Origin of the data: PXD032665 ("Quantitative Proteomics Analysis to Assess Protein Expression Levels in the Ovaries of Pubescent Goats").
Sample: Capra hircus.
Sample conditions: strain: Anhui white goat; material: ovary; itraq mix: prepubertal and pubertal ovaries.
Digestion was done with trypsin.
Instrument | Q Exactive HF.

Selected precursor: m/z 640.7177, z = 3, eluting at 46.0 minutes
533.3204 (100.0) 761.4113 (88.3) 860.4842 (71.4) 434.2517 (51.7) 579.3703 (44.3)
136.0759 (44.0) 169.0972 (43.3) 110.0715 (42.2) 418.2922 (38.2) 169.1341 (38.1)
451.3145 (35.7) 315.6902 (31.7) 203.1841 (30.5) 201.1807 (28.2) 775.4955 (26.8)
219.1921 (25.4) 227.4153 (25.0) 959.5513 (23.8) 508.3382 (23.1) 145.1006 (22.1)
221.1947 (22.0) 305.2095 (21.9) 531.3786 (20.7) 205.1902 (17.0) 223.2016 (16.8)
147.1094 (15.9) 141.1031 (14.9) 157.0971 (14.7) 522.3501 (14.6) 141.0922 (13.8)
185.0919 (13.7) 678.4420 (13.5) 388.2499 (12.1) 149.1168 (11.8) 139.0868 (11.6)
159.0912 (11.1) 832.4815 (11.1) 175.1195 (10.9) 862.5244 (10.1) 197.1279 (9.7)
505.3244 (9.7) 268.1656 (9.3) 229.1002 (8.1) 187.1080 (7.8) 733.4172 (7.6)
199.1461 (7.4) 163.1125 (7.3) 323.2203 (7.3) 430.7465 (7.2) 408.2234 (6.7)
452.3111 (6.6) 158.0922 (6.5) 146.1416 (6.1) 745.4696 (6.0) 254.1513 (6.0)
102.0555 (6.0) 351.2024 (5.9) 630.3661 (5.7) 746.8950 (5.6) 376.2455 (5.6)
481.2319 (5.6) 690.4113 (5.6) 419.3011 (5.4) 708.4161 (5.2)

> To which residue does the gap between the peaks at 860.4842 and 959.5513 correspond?
The residue matching the gap of 99.0671 is valine (V), residue mass 99.0684.

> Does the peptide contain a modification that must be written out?
Yes, specifically an iTRAQ 8-plex tag on the N-terminus and an iTRAQ 8-plex tag on K13.

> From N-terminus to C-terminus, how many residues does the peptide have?
13 residues in total.

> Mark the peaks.
y1+: 451.3145
y2+: 522.3501
y3+: 579.3703
y4+: 678.4420
y5+: 775.4955
y5++: 388.2499
y6+: 862.5244
b1+: 434.2517
b2+: 533.3204
b3+: 630.3661
b4+: 761.4113
b5+: 860.4842
b6+: 959.5513
a2+: 505.3244
a4+: 733.4172
a5+: 832.4815
imm E: 102.0555
cleaved tag: 305.2095

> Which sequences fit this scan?
  [iTRAQ8plex]-EVPMVVVSPVGAK[iTRAQ8plex] (0.99)

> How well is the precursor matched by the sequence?
The mass error is -3.3 ppm, as the calculated m/z is 640.7198.

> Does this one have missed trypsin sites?
It has none.

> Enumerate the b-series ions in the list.
b1, b2, b3, b4, b5 and b6.